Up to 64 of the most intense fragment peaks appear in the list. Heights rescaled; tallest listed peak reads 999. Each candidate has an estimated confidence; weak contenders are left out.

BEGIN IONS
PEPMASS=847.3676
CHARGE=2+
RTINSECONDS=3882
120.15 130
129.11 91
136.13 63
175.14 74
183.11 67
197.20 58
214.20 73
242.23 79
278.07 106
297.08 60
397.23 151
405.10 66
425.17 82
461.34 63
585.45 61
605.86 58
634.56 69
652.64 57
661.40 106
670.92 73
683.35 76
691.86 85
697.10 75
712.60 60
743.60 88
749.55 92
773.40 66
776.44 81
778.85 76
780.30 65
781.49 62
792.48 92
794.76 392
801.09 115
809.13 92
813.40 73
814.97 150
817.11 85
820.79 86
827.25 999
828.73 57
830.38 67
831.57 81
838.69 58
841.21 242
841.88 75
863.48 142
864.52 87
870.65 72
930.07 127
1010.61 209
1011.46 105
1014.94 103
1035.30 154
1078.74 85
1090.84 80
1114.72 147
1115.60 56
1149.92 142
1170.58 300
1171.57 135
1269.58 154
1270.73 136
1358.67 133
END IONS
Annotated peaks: F immonium (120.15), Y immonium (136.13), y(1) (175.14), b(3) (278.07), a(4) (397.23), b(4) (425.17), y(4) (461.34), y(6) (661.40), y(7) (776.44), b(7)-H2O (813.40), b(7) (831.57), y(8) (863.48), y(8) iso1 (864.52), y(9) (1010.61), y(9) iso1 (1011.46), y(10) (1170.58), y(10) iso1 (1171.57), y(11) (1269.58), y(11) iso1 (1270.73)
Rank 1: GYGFVC[+57.0215]FSDAESAQR
Assignment confidence: 99%
Molecular formula: C73H104N20O25S
Precursor error: +0.3 ppm
Cleavages seen: 9 of 14
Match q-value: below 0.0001
Protein match: RNA recognition motif-containing protein (TGME49_320100, A0A125YP27)
Location: 286-300
Species: Toxoplasma gondii
Precursor neutral mass: 1692.721 Da
Order not shown by the fragments: G1-G3, A10-E11, S12-Q14

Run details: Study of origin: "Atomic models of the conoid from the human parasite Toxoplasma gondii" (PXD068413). Biological source: Toxoplasma gondii. The sample was digested using trypsin. The data come from Orbitrap Eclipse. The fragment scans are low resolution (about ±0.5 m/z).